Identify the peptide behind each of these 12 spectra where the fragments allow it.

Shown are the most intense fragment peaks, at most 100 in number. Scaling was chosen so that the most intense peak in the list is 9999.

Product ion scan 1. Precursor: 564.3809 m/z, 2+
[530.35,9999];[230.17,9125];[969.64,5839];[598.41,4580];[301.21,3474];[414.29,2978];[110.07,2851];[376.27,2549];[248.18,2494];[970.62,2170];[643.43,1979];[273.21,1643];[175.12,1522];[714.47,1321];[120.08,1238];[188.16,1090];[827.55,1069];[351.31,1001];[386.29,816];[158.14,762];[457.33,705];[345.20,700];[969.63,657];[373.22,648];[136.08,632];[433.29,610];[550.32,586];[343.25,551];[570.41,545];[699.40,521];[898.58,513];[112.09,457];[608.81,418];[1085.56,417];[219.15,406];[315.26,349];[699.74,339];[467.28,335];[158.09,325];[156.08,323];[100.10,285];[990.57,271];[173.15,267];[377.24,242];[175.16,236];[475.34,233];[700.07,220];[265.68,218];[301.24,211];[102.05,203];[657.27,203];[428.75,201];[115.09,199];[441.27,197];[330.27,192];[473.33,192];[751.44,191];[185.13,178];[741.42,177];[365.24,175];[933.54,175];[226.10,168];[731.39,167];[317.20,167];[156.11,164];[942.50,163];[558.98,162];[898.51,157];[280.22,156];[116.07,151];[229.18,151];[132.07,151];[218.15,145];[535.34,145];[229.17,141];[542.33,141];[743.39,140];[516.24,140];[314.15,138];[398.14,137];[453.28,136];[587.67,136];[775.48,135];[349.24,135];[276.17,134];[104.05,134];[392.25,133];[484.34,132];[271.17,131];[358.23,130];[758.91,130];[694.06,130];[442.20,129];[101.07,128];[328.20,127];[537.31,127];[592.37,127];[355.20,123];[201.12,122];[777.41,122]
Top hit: (tmt)-ALALPGK(tmt)
Certainty: good, 95%
Alternative assignments: none
Modified residues: a TMT 6/10/11-plex tag on the N-terminus and a TMT 6/10/11-plex tag on K7 | Monoisotopic mass: 1126.7480 Da | Error: -0.6 ppm | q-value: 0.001
Fragment matches:
530.35  y3
230.17  whole tag
598.41  b4
301.21  b1
414.29  b2
376.27  y1
643.43  y4
273.21  a1
714.47  y5
827.55  y6
386.29  a2
457.33  a3
433.29  y2
570.41  a4
185.13  int LA

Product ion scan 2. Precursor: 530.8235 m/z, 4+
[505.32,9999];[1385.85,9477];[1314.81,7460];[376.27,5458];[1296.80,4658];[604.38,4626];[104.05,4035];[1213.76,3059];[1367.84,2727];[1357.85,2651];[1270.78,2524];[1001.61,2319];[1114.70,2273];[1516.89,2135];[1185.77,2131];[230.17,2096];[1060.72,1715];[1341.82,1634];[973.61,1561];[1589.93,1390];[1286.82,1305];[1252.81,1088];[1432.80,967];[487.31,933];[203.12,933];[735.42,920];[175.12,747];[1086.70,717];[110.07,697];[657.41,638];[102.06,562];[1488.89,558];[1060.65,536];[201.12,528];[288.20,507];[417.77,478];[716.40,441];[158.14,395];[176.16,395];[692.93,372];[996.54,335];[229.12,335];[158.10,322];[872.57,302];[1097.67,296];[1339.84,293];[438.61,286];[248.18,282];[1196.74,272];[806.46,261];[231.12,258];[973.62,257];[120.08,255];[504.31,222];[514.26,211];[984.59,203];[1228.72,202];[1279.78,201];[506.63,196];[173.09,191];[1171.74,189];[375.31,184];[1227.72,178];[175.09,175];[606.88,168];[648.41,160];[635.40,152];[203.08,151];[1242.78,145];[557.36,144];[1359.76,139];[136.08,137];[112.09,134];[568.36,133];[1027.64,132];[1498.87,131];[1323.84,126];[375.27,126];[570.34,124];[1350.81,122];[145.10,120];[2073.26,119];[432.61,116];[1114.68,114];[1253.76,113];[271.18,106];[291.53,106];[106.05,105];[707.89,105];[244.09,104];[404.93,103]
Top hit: (tmt)-RK(tmt)EELVTAMVEK(tmt)
Certainty: firm, 98%
Alternative assignments: none
Modified residues: a TMT 6/10/11-plex tag on the N-terminus, a TMT 6/10/11-plex tag on K2 and a TMT 6/10/11-plex tag on K12 | Monoisotopic mass: 2119.2643 Da | Error: +0.3 ppm | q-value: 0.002 | Taxon: Nematostella vectensis
Fragment matches:
505.32  y2
1385.85  b8
1314.81  b7
376.27  y1
1296.80  b7-H2O
604.38  y3
104.05  M immonium
1213.76  b6
1367.84  b8-H2O
1357.85  a8
1001.61  b4
1114.70  b5
1516.89  b9
1185.77  a6
230.17  whole tag
1286.82  a7
487.31  y2-H2O
203.12  int MV-CO
735.42  y4
1086.70  a5
102.06  E immonium
1488.89  a9
201.12  int VT
229.12  int VE
872.57  b3
1097.67  b5-NH3
1196.74  b6-NH3
806.46  y5
231.12  int MV
973.62  a4
984.59  b4-NH3
173.09  int TA
175.09  int AM-CO
203.08  int AM
112.09  R-NH3 immonium
1498.87  b9-H2O
145.10  int TA-CO
291.53  b3+++

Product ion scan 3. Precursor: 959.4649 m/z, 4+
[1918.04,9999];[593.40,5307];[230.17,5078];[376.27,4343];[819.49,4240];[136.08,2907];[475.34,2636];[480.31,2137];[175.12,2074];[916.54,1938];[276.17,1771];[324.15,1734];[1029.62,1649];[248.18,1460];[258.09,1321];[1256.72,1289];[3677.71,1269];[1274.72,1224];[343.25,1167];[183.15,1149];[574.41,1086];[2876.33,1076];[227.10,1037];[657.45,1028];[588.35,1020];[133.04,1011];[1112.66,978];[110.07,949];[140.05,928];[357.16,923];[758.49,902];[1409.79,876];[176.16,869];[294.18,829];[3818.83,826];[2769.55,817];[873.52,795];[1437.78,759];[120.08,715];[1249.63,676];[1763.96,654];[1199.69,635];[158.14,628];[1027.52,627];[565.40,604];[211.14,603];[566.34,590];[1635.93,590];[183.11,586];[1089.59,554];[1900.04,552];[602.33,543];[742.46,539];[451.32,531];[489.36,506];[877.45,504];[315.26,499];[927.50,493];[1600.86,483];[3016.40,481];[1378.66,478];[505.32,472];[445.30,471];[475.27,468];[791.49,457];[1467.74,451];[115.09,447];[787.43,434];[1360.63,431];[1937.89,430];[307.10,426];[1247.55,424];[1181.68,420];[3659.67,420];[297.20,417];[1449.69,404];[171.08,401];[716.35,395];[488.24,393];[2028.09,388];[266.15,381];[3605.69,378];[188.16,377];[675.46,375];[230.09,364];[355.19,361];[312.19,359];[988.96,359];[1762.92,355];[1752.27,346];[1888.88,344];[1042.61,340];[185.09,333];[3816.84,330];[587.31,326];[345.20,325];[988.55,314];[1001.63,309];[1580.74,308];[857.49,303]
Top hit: (tmt)-LHLPEPLTSGYYM(ox)SPC(cam)VMAEC(cam)TDDM(ox)TVVK(tmt)
Certainty: tentative, 40%
Alternative assignments: (tmt)-LHLPEPLTSGYYMSPC(cam)VM(ox)AEC(cam)TDDM(ox)TVVK(tmt) [speculative, 35%]; (tmt)-LHLPEPLTSGYYM(ox)SPC(cam)VM(ox)AEC(cam)TDDMTVVK(tmt) [speculative, 15%]
The peaks do not settle the modification site.
Taxon: Nematostella vectensis
Fragment matches, taking the likeliest candidate:
593.40  b3
230.17  whole tag
376.27  y1
819.49  b5
136.08  Y immonium
475.34  y2
480.31  b2
916.54  b6
324.15  int PEP
1029.62  b7
1256.72  b10-H2O
1274.72  b10
343.25  b1
574.41  y3
657.45  y4-H2O
133.04  C(cam) immonium
1112.66  b8-H2O
110.07  H immonium
357.16  int PC(cam)V
758.49  y5-CH4SO
1409.79  a11
294.18  int PLT-H2O
873.52  y6-CH4SO
1437.78  b11
1249.63  y9-CH4SO
1199.69  b9-H2O
565.40  a3
1089.59  y8-CH4SO
315.26  a1
1600.86  b12
1378.66  y10-CH4SO
791.49  a5
297.20  b3++
675.46  y4
312.19  int PLT
988.55  y7-CH4SO
1001.63  a7
1580.74  y12-CH4SO

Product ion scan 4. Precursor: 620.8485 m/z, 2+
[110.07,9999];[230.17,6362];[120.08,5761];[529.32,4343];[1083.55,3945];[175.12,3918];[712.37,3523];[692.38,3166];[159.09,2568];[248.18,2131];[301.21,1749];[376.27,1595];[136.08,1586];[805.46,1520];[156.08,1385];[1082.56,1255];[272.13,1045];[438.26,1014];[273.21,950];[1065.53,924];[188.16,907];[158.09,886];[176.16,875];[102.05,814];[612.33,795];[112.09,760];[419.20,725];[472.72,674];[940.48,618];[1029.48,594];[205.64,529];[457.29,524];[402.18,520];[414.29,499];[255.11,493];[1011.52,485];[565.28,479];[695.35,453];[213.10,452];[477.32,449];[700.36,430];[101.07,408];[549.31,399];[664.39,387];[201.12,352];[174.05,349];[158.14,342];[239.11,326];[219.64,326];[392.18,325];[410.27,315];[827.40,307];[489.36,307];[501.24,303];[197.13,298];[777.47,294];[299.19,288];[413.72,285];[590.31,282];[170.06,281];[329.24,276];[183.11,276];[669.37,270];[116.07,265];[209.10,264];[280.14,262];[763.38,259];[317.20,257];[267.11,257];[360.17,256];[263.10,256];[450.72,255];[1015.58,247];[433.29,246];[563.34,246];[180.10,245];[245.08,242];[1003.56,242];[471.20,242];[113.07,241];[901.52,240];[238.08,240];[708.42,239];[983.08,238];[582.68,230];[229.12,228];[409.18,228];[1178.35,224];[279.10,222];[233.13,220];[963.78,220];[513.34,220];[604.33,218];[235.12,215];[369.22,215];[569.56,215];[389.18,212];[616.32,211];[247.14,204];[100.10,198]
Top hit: (tmt)-ALDYIFNR
Certainty: good, 90%
Alternative assignments: none
Modified residues: a TMT 6/10/11-plex tag on the N-terminus | Monoisotopic mass: 1239.6815 Da | Error: +0.8 ppm | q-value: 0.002 | Taxon: Nematostella vectensis
Fragment matches:
230.17  whole tag
120.08  F immonium
529.32  b3
175.12  y1
712.37  y5
692.38  b4
301.21  b1
136.08  Y immonium
805.46  b5
272.13  y2-NH3
273.21  a1
158.09  y1-NH3
612.33  prec-NH3++
112.09  R-NH3 immonium
419.20  y3-NH3
940.48  y7
414.29  b2
695.35  y5-NH3
549.31  y4
664.39  a4
392.18  int LDY
827.40  y6
777.47  a5

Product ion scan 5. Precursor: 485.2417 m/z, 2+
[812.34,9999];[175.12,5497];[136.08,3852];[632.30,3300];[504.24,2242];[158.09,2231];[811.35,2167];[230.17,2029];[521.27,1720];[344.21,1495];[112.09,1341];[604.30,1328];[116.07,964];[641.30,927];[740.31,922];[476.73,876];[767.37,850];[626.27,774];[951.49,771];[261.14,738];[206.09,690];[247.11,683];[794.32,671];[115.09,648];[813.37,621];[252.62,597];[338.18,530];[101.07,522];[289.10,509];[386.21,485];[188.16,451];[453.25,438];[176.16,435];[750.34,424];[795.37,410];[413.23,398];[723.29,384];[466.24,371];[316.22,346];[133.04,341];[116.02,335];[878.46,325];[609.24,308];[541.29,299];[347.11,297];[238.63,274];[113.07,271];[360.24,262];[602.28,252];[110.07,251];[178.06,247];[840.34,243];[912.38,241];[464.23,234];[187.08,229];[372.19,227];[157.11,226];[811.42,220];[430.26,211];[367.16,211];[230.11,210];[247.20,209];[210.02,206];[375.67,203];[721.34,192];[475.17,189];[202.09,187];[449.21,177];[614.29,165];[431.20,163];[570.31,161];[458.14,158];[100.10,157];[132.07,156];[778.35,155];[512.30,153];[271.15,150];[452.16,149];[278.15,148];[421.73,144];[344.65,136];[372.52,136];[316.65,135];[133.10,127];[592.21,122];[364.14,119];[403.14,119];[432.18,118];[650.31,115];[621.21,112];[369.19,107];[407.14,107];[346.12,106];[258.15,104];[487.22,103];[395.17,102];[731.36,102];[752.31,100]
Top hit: unknown

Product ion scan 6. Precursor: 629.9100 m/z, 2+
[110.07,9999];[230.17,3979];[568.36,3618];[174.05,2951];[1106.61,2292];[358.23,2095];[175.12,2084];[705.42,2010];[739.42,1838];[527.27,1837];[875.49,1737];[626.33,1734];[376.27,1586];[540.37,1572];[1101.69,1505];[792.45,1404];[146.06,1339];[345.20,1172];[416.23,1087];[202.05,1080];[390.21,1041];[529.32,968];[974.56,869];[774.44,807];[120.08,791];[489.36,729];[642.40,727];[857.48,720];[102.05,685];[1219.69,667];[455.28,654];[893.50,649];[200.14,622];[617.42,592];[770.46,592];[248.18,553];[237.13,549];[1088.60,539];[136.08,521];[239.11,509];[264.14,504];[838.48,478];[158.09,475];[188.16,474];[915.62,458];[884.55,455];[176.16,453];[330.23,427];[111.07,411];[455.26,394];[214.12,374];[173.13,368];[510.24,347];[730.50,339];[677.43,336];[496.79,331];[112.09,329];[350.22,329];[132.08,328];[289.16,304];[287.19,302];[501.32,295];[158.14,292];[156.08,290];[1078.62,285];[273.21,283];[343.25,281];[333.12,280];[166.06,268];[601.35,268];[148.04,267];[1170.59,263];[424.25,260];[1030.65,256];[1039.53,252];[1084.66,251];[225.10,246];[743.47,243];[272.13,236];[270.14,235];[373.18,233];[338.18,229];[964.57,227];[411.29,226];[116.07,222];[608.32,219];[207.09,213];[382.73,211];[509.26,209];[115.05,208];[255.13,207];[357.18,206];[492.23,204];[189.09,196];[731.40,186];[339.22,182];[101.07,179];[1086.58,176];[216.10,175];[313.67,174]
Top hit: (tmt)-DALLQLK(tmt)
Certainty: fair, 75%
Alternative assignments: none
Fragment matches:
230.17  whole tag
376.27  y1
345.20  b1
416.23  b2
529.32  b3
489.36  y2
642.40  b4
617.42  y3
770.46  b5
730.50  y4
501.32  a3
101.07  Q immonium

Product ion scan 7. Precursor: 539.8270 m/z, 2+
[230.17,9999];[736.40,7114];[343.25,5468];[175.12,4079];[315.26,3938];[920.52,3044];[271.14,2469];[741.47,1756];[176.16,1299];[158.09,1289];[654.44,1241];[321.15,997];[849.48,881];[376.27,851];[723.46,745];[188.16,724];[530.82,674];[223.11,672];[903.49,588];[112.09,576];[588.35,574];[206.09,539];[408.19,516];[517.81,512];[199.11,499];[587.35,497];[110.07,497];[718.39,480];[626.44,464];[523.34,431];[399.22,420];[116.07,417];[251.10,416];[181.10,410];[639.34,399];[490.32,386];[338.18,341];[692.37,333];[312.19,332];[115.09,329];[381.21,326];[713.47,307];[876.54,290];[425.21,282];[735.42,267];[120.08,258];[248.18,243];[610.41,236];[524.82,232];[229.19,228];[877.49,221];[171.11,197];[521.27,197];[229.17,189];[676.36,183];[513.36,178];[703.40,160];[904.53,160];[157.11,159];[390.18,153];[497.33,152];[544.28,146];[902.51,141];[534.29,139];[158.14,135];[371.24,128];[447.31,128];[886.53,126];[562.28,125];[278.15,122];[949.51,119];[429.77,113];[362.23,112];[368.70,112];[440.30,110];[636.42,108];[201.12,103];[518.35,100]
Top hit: (tmt)-IPLTSYR
Certainty: tentative, 45%
Alternative assignments: none
Fragment matches:
230.17  whole tag
736.40  y6
343.25  b1
175.12  y1
315.26  a1
741.47  b5
158.09  y1-NH3
654.44  b4
321.15  y2-NH3
723.46  b5-H2O
530.82  prec-H2O++
223.11  int SY-CO
112.09  R-NH3 immonium
408.19  y3-NH3
718.39  y6-H2O
626.44  a4
399.22  int PLTS
251.10  int SY
639.34  y5
338.18  y2
312.19  int PLT
713.47  a5
425.21  y3
904.53  b6
157.11  y1-H2O
886.53  b6-H2O
562.28  int PLTSY
368.70  y6++
440.30  b2
636.42  b4-H2O

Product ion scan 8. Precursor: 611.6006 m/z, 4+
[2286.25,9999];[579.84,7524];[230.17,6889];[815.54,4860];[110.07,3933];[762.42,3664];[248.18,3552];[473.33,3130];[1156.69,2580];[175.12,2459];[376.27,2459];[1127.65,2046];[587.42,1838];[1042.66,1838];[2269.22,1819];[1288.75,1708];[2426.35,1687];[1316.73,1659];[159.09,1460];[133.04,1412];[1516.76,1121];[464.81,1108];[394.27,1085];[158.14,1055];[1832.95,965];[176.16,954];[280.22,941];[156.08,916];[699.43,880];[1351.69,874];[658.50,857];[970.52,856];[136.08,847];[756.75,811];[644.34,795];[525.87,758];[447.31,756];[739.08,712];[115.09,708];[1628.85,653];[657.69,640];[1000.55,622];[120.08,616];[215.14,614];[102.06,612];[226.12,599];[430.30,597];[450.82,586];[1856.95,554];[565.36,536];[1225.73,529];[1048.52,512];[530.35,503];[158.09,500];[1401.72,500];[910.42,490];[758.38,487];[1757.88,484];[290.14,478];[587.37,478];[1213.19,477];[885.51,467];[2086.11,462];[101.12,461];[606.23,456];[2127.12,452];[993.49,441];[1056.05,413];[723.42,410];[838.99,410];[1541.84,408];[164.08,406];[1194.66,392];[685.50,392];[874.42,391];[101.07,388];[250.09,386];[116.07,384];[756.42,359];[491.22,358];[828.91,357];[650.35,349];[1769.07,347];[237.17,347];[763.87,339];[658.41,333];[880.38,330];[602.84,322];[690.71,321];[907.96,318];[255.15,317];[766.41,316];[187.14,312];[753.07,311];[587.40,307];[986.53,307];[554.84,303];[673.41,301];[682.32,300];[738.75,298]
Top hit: (tmt)-K(tmt)VEINNC(cam)PQWSRPK(tmt)
Certainty: firm, 99%
Alternative assignments: none
Modified residues: a TMT 6/10/11-plex tag on the N-terminus, a TMT 6/10/11-plex tag on K1, carbamidomethylation on C7 and a TMT 6/10/11-plex tag on K14 | Monoisotopic mass: 2442.3774 Da | Error: -1.7 ppm | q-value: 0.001 | Taxon: Nematostella vectensis
Fragment matches:
230.17  whole tag
815.54  b3
762.42  b9-H2O++
473.33  y2
376.27  y1
1127.65  y7
587.42  b1
1042.66  b5
1288.75  a7
1316.73  b7
159.09  W immonium
133.04  C(cam) immonium
464.81  b4++
699.43  y4-NH3
658.50  a2
644.34  y8++
1628.85  y11
657.69  b12+++
102.06  E immonium
1856.95  y13
1401.72  y9
758.38  y10++
1757.88  y12
885.51  y5-NH3
1541.84  b9
101.07  Q immonium
650.35  b7-NH3++
237.17  y2++

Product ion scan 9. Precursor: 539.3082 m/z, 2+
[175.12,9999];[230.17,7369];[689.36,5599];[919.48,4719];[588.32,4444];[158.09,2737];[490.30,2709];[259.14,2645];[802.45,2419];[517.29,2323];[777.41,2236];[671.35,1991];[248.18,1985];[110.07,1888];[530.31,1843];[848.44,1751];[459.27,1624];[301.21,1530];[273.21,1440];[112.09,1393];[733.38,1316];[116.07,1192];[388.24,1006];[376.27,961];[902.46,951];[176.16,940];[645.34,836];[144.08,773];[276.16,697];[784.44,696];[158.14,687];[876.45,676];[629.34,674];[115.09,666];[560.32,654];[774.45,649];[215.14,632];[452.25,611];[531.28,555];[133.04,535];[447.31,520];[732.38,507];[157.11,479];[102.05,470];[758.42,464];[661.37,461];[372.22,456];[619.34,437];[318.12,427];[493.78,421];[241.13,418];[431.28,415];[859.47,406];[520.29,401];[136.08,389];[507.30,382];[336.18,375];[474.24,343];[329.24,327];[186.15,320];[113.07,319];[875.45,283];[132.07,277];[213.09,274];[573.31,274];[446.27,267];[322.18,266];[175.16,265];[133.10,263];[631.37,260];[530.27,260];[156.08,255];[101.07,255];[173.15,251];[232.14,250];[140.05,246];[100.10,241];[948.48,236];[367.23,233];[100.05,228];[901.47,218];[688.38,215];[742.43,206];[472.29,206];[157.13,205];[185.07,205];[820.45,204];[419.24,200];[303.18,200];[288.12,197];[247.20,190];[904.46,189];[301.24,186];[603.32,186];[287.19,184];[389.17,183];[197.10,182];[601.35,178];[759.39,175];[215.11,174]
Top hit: (tmt)-ASAETLTR
Certainty: good, 95%
Alternative assignments: none
Modified residues: a TMT 6/10/11-plex tag on the N-terminus | Monoisotopic mass: 1076.6029 Da | Error: -1.0 ppm | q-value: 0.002 | Taxon: Nematostella vectensis
Fragment matches:
175.12  y1
230.17  whole tag
689.36  b5
588.32  b4
158.09  y1-NH3
490.30  y4
259.14  y2-NH3
802.45  b6
777.41  y7
671.35  b5-H2O
530.31  prec-H2O++
459.27  b3
301.21  b1
273.21  a1
112.09  R-NH3 immonium
388.24  b2
276.16  y2
784.44  b6-H2O
560.32  a4
774.45  a6
215.14  int TL
157.11  y1-H2O
102.05  E immonium
661.37  a5
372.22  y3-NH3
619.34  y5
431.28  a3
472.29  y4-H2O
288.12  int SAE
389.17  int SAET
759.39  y7-H2O

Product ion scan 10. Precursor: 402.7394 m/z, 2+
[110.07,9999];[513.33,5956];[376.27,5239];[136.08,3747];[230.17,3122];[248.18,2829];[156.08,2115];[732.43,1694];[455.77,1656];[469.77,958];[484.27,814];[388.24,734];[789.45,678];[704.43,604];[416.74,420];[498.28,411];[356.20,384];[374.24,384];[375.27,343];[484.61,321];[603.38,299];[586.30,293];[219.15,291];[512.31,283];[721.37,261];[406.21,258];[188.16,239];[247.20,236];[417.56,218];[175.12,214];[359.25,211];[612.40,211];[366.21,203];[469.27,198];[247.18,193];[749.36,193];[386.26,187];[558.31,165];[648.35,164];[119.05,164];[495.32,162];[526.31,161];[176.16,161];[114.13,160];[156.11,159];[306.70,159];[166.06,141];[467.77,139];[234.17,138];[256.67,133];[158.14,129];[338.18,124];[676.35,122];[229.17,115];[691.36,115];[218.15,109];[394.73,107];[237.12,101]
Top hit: unidentified

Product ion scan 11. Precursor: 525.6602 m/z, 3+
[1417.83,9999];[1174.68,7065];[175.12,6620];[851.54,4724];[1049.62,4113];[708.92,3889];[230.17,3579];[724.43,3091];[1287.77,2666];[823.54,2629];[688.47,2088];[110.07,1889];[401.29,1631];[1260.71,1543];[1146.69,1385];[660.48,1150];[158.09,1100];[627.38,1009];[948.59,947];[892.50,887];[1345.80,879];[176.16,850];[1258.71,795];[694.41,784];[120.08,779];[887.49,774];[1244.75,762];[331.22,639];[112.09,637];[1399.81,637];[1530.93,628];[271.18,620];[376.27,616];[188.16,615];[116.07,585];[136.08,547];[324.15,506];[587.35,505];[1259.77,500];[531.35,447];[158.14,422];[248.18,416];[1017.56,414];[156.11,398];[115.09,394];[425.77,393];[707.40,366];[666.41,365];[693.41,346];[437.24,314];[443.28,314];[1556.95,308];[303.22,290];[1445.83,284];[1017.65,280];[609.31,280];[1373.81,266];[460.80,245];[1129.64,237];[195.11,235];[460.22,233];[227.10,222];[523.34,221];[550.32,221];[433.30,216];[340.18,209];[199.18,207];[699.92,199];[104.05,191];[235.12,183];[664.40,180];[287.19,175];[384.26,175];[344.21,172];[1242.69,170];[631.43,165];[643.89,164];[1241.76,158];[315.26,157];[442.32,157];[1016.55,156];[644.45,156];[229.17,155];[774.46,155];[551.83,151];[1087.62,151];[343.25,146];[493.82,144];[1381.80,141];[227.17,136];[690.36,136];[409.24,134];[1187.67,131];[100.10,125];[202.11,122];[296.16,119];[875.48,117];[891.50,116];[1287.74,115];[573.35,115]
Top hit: (tmt)-TK(tmt)YPPELLR
Certainty: firm, 98%
Alternative assignments: none
Modified residues: a TMT 6/10/11-plex tag on the N-terminus and a TMT 6/10/11-plex tag on K2 | Monoisotopic mass: 1573.9598 Da | Error: -0.6 ppm | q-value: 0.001 | Taxon: Nematostella vectensis
Fragment matches:
1174.68  b6
175.12  y1
851.54  b3
230.17  whole tag
724.43  y6
1287.77  b7
823.54  a3
688.47  b2
401.29  y3
1146.69  a6
660.48  a2
158.09  y1-NH3
627.38  y5
948.59  b4
887.49  y7
1244.75  y8
331.22  b1
112.09  R-NH3 immonium
271.18  y2-NH3
136.08  Y immonium
324.15  int PPE
1259.77  a7
707.40  y6-NH3
437.24  int PPEL
303.22  a1
195.11  int PP
227.10  int PE
550.32  int PPELL
340.18  int PEL
199.18  int LL-CO
384.26  y3-NH3
227.17  int LL

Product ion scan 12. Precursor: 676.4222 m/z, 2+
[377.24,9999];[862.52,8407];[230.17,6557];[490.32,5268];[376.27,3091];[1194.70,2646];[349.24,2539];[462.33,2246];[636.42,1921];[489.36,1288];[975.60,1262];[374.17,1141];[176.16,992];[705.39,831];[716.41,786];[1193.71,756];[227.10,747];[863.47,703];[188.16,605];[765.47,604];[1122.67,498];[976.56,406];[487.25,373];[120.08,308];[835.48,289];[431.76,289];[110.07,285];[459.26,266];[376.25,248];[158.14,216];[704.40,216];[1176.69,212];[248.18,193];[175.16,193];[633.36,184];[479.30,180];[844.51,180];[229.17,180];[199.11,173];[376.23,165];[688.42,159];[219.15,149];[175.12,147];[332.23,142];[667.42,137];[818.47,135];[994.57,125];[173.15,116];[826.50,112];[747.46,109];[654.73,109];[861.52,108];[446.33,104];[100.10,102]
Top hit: (tmt)-FLPEFLK(tmt)
Certainty: fair, 65%
Alternative assignments: (tmt)-LFPEFLK(tmt) [speculative, 10%]
Two adjacent residues could be the other way round.
Fragment matches, taking the likeliest candidate:
377.24  b1
862.52  y5
230.17  whole tag
490.32  b2
376.27  y1
349.24  a1
462.33  a2
636.42  y3
489.36  y2
975.60  y6
374.17  int PEF
716.41  b4
227.10  int PE
765.47  y4
976.56  b6
487.25  int LPEF
120.08  F immonium
431.76  y5++
479.30  y6-H2O++
844.51  y5-H2O
199.11  int PE-CO
688.42  a4
667.42  prec-H2O++
747.46  y4-H2O

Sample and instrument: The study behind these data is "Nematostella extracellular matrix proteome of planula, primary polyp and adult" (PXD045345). In terms of species, the sample is from Nematostella vectensis. Digestion was done with trypsin. Mass spectrometer: Q Exactive.